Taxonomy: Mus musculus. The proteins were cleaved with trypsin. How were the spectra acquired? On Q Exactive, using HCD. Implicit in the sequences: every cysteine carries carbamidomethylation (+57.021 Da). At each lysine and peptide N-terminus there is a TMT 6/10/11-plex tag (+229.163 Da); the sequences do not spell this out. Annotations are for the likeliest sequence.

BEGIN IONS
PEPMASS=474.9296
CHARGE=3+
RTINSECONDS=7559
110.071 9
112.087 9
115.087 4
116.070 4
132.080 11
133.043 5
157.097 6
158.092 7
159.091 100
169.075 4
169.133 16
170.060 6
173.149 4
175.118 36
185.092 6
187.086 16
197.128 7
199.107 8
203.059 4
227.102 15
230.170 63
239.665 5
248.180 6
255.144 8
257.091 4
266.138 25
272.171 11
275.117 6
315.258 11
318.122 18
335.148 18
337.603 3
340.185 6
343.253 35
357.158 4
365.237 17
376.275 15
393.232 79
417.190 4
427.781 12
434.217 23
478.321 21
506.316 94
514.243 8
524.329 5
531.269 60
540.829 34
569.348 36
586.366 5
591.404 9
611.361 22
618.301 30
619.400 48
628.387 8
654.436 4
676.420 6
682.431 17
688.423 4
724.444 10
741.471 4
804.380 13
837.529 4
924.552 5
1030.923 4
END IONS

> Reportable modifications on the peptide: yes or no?
Negative.

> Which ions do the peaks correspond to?
R-NH3 immonium = 112.087, C(cam) immonium = 133.043, internal-SP-CO = 157.097, y1-NH3 = 158.092, W immonium = 159.091, internal-PV-CO = 169.133, y1 = 175.118, internal-SP = 185.092, internal-PV = 197.128, cleaved tag = 230.170, y4(2+) = 266.138, y2-NH3 = 318.122, y2 = 335.148, internal-PVC = 357.158, a1 = 365.237, b1 = 393.232, y3-NH3 = 417.190, y3 = 434.217, a2 = 478.321, b2 = 506.316, y4-NH3 = 514.243, y4 = 531.269, a3 = 591.404, y5 = 618.301, b3 = 619.400, y6 = 804.380

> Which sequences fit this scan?
YIIWSPVCR (very strong, 99%)

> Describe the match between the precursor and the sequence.
The calculated m/z is 474.9304, so the error is -1.6 ppm.

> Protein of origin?
Glutathione peroxidase 1 (Gpx1, P11352), residues 147 to 155.

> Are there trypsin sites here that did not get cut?
Missed cleavages: none.